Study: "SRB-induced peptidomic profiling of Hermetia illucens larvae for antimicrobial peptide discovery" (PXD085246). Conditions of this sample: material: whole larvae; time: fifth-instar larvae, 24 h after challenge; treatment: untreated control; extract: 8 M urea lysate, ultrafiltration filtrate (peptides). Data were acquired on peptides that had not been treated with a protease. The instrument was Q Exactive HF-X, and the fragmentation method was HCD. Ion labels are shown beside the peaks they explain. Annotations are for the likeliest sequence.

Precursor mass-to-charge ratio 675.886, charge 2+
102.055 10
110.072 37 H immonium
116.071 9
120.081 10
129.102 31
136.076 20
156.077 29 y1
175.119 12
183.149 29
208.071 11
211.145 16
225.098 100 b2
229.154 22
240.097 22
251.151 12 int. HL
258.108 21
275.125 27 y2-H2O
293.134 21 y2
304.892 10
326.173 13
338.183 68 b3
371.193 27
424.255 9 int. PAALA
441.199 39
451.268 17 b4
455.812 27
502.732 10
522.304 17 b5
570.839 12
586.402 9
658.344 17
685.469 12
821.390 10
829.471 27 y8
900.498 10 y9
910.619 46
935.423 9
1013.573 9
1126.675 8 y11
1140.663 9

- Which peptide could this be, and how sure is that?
  SHLLAPAALAIHH [99%]